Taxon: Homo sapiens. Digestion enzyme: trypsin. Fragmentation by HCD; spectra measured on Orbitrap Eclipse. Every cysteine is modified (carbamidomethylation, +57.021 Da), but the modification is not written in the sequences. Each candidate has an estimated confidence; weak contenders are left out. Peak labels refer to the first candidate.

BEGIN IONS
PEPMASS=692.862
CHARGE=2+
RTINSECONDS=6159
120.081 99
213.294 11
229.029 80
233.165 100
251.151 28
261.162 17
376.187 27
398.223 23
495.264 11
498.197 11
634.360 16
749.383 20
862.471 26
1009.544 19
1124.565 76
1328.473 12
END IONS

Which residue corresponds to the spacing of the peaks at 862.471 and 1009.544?
Here the gap is 147.073, a match for phenylalanine (F) with its residue mass of 147.068.

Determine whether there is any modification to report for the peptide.
No reportable modification.

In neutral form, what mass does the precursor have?
1383.709 Da, which is the difference m/z − 1.00728 multiplied by 2.

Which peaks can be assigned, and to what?
634.36: y5 | 749.38: y6 | 862.47: y7 | 1009.54: y8 | 1124.57: y9 | 261.16: b2 | 376.19: b3 | 233.17: a2 | 120.08: immonium F

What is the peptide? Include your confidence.
FIDFIDTCLIK (prob. 99%)

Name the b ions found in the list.
b2 and b3.